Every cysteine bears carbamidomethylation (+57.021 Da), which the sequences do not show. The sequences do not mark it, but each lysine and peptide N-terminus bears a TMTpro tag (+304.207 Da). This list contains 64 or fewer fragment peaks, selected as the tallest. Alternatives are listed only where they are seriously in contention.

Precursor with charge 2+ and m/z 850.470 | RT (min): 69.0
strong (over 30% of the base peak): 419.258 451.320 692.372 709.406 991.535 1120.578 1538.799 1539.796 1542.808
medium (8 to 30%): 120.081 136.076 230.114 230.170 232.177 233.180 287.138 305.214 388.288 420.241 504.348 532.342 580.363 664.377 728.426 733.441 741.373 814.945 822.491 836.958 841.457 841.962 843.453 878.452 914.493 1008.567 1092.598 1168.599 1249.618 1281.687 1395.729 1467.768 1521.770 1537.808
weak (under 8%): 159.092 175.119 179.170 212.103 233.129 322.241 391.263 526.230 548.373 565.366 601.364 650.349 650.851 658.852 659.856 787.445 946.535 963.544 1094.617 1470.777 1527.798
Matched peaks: 159.092 is Imm-W, 305.214 is cleaved tag, 391.263 is a1, 419.258 is b1, 451.320 is y1, 504.348 is a2, 532.342 is b2, 580.363 is y2, 664.377 is a3, 692.372 is b3, 709.406 is y3, 822.491 is y4, 841.962 is p-NH3²⁺, 878.452 is b4, 963.544 is a5, 991.535 is b5, 1008.567 is y5, 1120.578 is b6, 1168.599 is y6, 1249.618 is b7, 1281.687 is y7
Best hit: NLCWLEEK
Conf.: high
Elemental formula: C64[13C]14H124N14[15N]4O21S | Monoisotopic mass: 1698.9260 Da | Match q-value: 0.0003 | Protein: CRK SH3-binding GNRP (Rapgef1, Q3UHC1) | Species: Mus musculus | Precursor neutral mass: 1698.925 Da | Stretches of unproven order: none

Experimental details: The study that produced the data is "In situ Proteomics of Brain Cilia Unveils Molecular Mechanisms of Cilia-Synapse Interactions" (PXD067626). Sample organism: Mus musculus. The digestion used trypsin. The peptide ions were fragmented by HCD.